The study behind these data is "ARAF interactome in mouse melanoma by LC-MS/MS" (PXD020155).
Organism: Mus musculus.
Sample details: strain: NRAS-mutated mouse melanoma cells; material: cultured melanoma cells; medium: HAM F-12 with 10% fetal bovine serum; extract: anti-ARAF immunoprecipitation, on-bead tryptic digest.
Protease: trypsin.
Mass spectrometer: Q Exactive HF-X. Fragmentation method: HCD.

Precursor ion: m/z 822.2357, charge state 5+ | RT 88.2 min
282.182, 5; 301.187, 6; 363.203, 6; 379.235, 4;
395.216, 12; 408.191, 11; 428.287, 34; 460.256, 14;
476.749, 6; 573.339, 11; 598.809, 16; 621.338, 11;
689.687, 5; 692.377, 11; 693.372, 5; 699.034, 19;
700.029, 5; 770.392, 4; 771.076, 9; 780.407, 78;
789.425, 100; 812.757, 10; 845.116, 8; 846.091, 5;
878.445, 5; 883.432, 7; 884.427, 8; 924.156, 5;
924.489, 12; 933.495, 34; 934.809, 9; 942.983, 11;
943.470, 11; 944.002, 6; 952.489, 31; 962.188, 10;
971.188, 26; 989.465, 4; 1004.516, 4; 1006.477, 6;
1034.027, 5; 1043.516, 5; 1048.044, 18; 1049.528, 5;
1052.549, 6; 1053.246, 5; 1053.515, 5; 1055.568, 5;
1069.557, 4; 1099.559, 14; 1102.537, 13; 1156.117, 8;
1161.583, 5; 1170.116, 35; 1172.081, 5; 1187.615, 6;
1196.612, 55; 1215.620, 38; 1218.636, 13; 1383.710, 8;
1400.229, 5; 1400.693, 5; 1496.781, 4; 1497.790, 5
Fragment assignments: 282.182 (internal-PAL), 363.203 (internal-PPPA), 379.235 (internal-PPAL), 395.216 (y7++), 408.191 (internal-PFY), 460.256 (internal-PPPPA), 476.749 (y8++), 573.339 (internal-PPPPAL), 598.809 (y10++), 621.338 (y5+), 692.377 (y6+), 699.034 (b18+++), 780.407 (b20+++), 789.425 (y7+), 812.757 (b21+++), 845.116 (b22+++), 933.495 (b25+++), 942.983 (b16++), 952.489 (y8+), 971.188 (b26+++), 1048.044 (b18++), 1052.549 (b28+++), 1099.559 (y9+), 1161.583 (b20-NH3++), 1170.116 (b20++), 1196.612 (y10+), 1218.636 (b21++), 1496.781 (y26++)
Top hit: MRQSILEGLSFSRQNHPLPFPPPPALPFYPASVYPR (confidence 90%)
Mods: none; Molecular formula: C193H288N50O48S; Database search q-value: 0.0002; Observed mass: 4106.142 Da; Residues whose order the peaks leave open: M1-S10, F11-H16, P17-L18, P19-F20, P23-A25, S32-R36